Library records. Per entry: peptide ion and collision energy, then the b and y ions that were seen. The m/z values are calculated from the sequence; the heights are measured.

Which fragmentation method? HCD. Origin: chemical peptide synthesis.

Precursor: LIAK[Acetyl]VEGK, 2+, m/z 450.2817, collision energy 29
147.113,10 y1
204.134,9 y2
227.175,16 b2
333.177,9 y3
337.198,1 y6++
393.740,3 y7++
432.245,14 y4
602.351,11 y5
673.388,100 y6
786.472,16 y7

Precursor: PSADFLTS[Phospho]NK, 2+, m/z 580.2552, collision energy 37
147.113,27 y1
185.092,100 b2
256.129,27 b3
261.156,38 y2
371.156,94 b4
428.154,4 y3
518.225,43 b5
529.202,2 y4
631.309,22 b6
642.286,7 y5
904.381,4 y7
975.418,4 y8
1062.450,8 y9

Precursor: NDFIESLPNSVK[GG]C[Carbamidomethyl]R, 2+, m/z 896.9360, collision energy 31
230.077,12 b2
335.150,3 y2
377.146,41 b3
490.230,11 b4
577.287,6 y3
619.272,4 b5
706.304,4 b6
763.388,3 y5
974.484,100 y7
1087.568,9 y8
1174.600,24 y9
1303.642,22 y10
1416.726,7 y11

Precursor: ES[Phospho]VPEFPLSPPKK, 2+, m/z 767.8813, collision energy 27
147.113,6 y1
297.048,2 b2
372.261,2 y3
396.117,4 b3
457.279,1 y8++
469.313,36 y4
556.345,9 y5
570.327,100 y10++
619.861,8 y11++
669.429,1 y6
703.360,1 y12++
766.482,49 y7
913.551,17 y8
1042.593,5 y9
1139.646,75 y10

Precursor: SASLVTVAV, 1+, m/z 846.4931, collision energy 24
189.123,7 y2
246.108,3 b3
359.193,38 b4
389.239,21 y4
458.261,97 b5
488.308,10 y5
559.309,86 b6
601.392,3 y6
658.377,100 b7
729.414,76 b8

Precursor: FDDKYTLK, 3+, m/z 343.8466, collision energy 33
147.113,100 y1
260.197,45 y2
263.103,4 b2
326.705,8 y5++
361.245,26 y3
378.130,2 b3
384.219,8 y6++
441.732,3 y7++
524.308,40 y4
652.403,9 y5
767.430,4 y6

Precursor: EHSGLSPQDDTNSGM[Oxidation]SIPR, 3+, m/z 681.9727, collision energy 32
175.119,10 y1
267.109,34 b2
272.172,100 y2
310.165,2 y5++
338.676,1 y6++
354.141,6 b3
354.669,3 b7++
382.192,3 y7++
385.256,11 y3
411.162,7 b4
418.698,2 b8++
439.213,2 y8++
472.288,28 y4
476.212,1 b9++
489.737,2 y9++
524.246,25 b5
533.725,2 b10++
584.249,5 b11++
611.278,69 b6
619.323,10 y5
641.271,1 b12++
668.794,1 y12++
676.345,40 y6
684.787,2 b13++
708.331,10 b7
713.297,3 b14++
717.320,11 y13++
760.836,2 y14++
763.377,39 y7
836.390,11 b8
877.420,32 y8
951.417,6 b9
978.467,13 y9
1066.444,10 b10
1093.494,9 y10
1167.491,5 b11
1208.521,16 y11
1281.534,3 b12
1336.580,1 y12

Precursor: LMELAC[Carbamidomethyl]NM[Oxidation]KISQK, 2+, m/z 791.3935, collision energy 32
147.113,12 y1
245.132,71 b2
275.171,12 y2
362.203,53 y3
374.174,100 b3
475.287,12 y4
487.258,12 b4
558.296,12 b5
604.810,18 y10++
669.331,24 y11++
734.852,18 y12++
1024.491,24 y8
1095.529,65 y9
1208.613,18 y10

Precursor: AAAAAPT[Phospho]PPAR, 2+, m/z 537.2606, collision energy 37
143.081,40 b2
175.119,9 y1
214.119,60 b3
285.156,35 b4
343.209,4 y3
356.193,3 b5
359.668,30 y6++
395.186,5 y7++
440.262,100 y4
718.328,15 y6
789.365,6 y7
860.403,4 y8
931.440,3 y9

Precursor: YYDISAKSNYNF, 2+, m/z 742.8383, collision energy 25
166.086,11 y1
280.129,22 y2
327.134,38 b2
442.161,100 b3
521.746,1 b9++
555.245,9 b4
603.277,4 b10++
642.277,7 b5
644.267,3 y5
660.299,6 b11++
713.314,5 b6
772.362,15 y6
841.409,2 b7
843.400,23 y7
928.441,3 b8
930.432,74 y8
1042.484,9 b9
1043.516,24 y9
1158.543,59 y10
1205.547,21 b10
1319.590,5 b11
1321.606,12 y11

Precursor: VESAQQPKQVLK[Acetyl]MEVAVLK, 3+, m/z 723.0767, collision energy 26
147.113,2 y1
229.118,22 b2
260.197,3 y2
316.150,3 b3
430.302,2 y4
480.283,5 y8++
498.759,5 b9++
515.246,2 b5
529.371,2 y5
536.825,2 y9++
548.293,4 b10++
586.360,1 y10++
643.305,2 b6
658.413,8 y6
689.888,3 b12++
755.408,2 b13++
762.963,36 y13++
789.454,20 y7
819.930,2 b14++
826.992,3 y14++
891.021,8 y15++
926.540,12 y16++
959.559,19 y8
970.056,100 y17++
996.511,3 b9
1034.577,20 y18++
1072.643,12 y9
1095.579,7 b10
1524.918,2 y13

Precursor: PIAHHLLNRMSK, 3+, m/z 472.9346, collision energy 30
147.113,15 y1
211.144,15 b2
234.145,3 y2
278.653,23 b5++
282.181,3 b3
335.195,12 b6++
365.185,2 y3
374.710,2 y6++
419.240,17 b4
431.252,8 y7++
499.782,44 y8++
521.286,3 y4
526.809,2 b9++
556.299,20 b5
568.311,29 y9++
603.830,100 y10++
635.329,23 y5
660.372,70 y11++
748.413,57 y6
861.497,33 y7
998.556,32 y8

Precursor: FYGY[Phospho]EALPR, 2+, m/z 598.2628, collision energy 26
175.119,2 y1
272.172,25 y2
311.139,17 b2
368.160,5 b3
385.256,6 y3
443.197,4 y7++
456.293,6 y4
524.729,29 y8++
585.336,8 y5
611.190,4 b4
740.233,1 b5
811.270,2 b6
828.365,7 y6
885.387,100 y7
924.354,3 b7
1048.450,10 y8

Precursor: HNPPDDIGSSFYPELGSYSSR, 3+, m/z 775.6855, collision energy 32
175.119,3 y1
252.109,7 b2
262.151,2 y2
338.638,3 b6++
349.183,3 y3
395.180,7 b7++
423.691,11 b8++
467.207,2 b9++
498.243,23 y9++
512.246,4 y4
561.242,2 b5
579.775,5 y10++
599.278,7 y5
656.300,32 y6
676.269,20 b6
769.384,24 y7
789.353,8 b7
846.374,5 b8
898.427,14 y8
933.406,4 b9
995.479,100 y9
1020.438,8 b10
1037.474,1 y19++
1158.543,13 y10
1167.506,14 b11
1305.611,3 y11
1330.570,8 b12
1392.643,1 y12